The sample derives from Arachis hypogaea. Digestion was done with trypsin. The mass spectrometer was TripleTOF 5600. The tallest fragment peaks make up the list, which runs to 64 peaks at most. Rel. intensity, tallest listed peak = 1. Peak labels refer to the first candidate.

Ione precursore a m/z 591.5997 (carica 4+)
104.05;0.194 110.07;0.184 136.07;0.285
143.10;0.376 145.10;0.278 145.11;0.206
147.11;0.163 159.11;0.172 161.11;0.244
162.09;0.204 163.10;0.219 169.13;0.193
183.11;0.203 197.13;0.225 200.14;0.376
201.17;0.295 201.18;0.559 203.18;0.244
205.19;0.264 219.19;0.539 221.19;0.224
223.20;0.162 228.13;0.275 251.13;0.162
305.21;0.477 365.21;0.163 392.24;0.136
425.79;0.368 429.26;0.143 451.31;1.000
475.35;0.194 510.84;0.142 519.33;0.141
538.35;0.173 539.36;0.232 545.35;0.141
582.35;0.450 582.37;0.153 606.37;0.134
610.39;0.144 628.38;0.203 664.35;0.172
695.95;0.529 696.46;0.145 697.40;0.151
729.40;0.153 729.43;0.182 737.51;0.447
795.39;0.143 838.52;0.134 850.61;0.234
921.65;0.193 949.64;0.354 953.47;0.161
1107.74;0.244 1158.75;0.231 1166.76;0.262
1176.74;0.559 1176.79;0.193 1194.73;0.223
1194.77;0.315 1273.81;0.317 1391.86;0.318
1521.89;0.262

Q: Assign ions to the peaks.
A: y1+ +K(itraq8) 451.31, y2+ +M 582.35, y3+ +F 729.43, b1+ +(itraq8)-K(itraq8) 737.51, b2+ +L 850.61, b2++ 425.79, b3++ +V 475.35, b5+ +AS 1107.74, b6+ +S 1194.77, b8++ +PV 695.95, b6-H2O+ 1176.74, b7-H2O+ 1273.81, a3+ 921.65, imm. M 104.05, whole tag 305.21

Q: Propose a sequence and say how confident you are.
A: (itraq8)-K(itraq8)LVASSPVMLFMK(itraq8) (prob. 0.99)

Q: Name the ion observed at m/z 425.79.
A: m/z 425.79 is b2++: the first 2 residues (KL), charge 2+.

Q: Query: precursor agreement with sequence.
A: m/z calculated: 591.6135. Resulting error: -23.3 ppm.